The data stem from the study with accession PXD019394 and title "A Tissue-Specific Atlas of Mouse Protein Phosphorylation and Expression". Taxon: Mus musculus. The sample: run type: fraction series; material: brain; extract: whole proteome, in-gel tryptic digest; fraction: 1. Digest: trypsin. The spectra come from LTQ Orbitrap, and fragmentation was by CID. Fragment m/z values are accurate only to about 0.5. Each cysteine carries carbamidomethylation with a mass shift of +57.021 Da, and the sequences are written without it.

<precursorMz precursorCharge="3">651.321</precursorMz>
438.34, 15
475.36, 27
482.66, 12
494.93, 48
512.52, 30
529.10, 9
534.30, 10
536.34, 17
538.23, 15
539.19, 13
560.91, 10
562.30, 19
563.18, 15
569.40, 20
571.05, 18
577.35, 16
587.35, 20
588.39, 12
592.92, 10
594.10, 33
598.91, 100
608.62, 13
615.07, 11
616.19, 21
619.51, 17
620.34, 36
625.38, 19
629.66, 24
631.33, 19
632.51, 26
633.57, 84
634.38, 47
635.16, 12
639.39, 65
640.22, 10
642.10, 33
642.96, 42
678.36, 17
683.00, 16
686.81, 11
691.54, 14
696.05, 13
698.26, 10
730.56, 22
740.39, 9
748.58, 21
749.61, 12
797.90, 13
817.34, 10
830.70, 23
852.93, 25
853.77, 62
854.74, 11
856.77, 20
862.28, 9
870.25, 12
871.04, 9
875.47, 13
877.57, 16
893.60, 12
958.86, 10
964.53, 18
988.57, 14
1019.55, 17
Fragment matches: {"y4": 475.36, "y5 +S": 562.30, "y7 +VS": 748.58, "y8 +E": 877.57, "y9 +S": 964.53, "b4": 536.34, "b5 +P": 633.57, "b7 +QN": 875.47, "b8 +L": 988.57, "b8^2+": 494.93, "b12^2+": 696.05, "b10-H2O^2+": 594.10, "y7 isotope": 749.61}
Proposed peptide: CFDLPQNLSEVSSSLQK
ID confidence: 0.99
Alternative assignments: nothing close
Modifications: only the fixed ones; Elemental formula: C83H134N22O30S; Explained intensity: 24%; Species: Mus musculus; Precursor neutral mass: 1950.941 Da